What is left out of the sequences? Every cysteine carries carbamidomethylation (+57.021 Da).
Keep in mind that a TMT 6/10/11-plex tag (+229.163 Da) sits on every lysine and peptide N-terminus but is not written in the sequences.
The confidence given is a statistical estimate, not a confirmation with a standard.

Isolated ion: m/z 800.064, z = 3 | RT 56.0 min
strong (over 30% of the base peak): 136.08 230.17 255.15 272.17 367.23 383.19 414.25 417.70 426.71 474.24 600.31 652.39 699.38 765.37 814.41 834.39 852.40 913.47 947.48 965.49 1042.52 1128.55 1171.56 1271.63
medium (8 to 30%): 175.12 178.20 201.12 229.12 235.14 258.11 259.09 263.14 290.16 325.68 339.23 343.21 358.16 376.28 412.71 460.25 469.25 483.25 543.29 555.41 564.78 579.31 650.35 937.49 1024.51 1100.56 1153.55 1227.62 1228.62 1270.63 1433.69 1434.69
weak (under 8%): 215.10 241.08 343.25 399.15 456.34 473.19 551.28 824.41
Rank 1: HPDADSLYVEEVDVGEAAPR
P(correct): 99%
Modified residues: only the fixed ones
Theoretical neutral mass: 2397.1651 Da
Explained intensity: 93%
Backbone bonds with an ion: 18 of 19
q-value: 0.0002
Source protein: Aminoacyl tRNA synthase complex-interacting multifunctional protein 1 (Aimp1, P31230)
Position in protein: 166-185
Protein's organism: Mus musculus
Order not shown by the fragments: P2-D3
Explained peaks: 136.08 imm. Y; 175.12 y_1; 201.12 SL internal; 215.10 VD internal; 229.12 VE internal; 230.17 cleaved tag; 235.14 YV-CO internal; 241.08 EE-H2O internal; 255.15 y_2-NH3; 258.11 GEA internal; 259.09 EE internal; 263.14 YV internal; 272.17 y_2; 290.16 b_3^2; 325.68 b_4^2; 339.23 a_1; 343.21 y_3; 358.16 VEE internal; 367.23 b_1; 383.19 b_5^2; 399.15 PDAD internal; 414.25 y_4; 417.70 b_6-H2O^2; 426.71 b_6^2; 473.19 EEVD internal; 474.24 b_7-H2O^2; 483.25 b_7^2; 543.29 y_5; 564.78 b_8^2; 579.31 b_3; 600.31 y_6; 650.35 b_4; 699.38 y_7; 765.37 b_5; 814.41 y_8; 824.41 a_6; 834.39 b_6-H2O; 852.40 b_6; 913.47 y_9; 937.49 a_7; 947.48 b_7-H2O; 965.49 b_7; 1024.51 y_10-H2O; 1042.52 y_10; 1100.56 a_8; 1128.55 b_8; 1153.55 y_11-H2O; 1171.56 y_11; 1227.62 b_9; 1228.62 b_9 13C; 1270.63 y_12; 1271.63 y_12 13C; 1433.69 y_13; 1434.69 y_13 13C

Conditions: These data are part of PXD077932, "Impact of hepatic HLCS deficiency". Sample organism: Mus musculus. Experimental condition: run type: fraction series; material: liver; genotype: Hlcs floxed; time: 24 h fasted; tmt mix: eGFP-injected control and iCre-injected Hlcs liver knockout; fraction: 6. The digestion used trypsin. MS2 spectra: HCD, acquired on Orbitrap Fusion Lumos.